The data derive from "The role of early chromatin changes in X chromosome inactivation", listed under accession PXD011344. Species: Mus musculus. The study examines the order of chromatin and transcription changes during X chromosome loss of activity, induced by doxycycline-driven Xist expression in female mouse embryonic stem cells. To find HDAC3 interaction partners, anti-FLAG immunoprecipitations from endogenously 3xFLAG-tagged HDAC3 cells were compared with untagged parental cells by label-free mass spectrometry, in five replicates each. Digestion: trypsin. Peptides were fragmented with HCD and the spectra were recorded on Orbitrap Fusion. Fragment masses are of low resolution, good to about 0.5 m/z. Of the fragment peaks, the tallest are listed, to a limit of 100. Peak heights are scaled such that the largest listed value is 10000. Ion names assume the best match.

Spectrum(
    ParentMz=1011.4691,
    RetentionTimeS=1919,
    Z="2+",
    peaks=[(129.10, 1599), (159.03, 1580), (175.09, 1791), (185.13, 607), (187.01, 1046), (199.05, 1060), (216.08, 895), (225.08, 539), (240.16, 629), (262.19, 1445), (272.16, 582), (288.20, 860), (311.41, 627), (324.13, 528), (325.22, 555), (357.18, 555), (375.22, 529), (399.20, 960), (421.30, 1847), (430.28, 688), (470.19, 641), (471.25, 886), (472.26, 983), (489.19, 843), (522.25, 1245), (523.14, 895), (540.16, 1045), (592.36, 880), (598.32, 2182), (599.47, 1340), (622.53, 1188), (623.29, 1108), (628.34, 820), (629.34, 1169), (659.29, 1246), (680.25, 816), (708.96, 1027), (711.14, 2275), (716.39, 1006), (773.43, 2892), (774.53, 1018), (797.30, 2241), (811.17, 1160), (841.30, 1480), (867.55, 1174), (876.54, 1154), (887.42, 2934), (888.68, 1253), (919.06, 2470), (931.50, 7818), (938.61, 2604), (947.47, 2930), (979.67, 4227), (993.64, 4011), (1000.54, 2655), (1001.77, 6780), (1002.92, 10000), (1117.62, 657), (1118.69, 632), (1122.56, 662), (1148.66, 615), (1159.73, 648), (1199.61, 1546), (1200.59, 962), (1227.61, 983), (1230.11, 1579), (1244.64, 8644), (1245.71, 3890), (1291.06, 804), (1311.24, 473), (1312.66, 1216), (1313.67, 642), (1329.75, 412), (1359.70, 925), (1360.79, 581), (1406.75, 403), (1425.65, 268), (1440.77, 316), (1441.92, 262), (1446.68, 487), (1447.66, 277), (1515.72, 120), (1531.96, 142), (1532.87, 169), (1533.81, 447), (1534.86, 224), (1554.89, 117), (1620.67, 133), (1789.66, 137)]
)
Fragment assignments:
175.09 → y1 +R
262.19 → y2 +S
399.20 → y3 +H
659.29 → y5 +PY
716.39 → y6 +G
773.43 → y7 +G
887.42 → y8 +N
1000.54 → y9 +L
1244.64 → y11 +PF
1359.70 → y12 +D
680.25 → y12++
1446.68 → y13 +S
1533.81 → y14 +S
1620.67 → y15 +S
811.17 → y15++
187.01 → b2 +SV
288.20 → b3 +T
489.19 → b5 +NS
1227.61 → y11-NH3
1515.72 → y14-H2O
471.25 → b5-H2O
472.26 → b5-NH3
1117.62 → b11-H2O
159.03 → a2
1002.92 → prec-H2O++
774.53 → y7 13C
1245.71 → y11 13C
1360.79 → y12 13C
1447.66 → y13 13C
1534.86 → y14 13C
Best match: SVTNSSSDPFLNGGPYHSR 99%
PTMs: none
Molecular formula: C86H128N26O31
Matched intensity: 40%
Cleavages seen: 15 of 18
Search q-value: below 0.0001
Residues whose order the peaks leave open: S1-V2, P9-F10, P15-Y16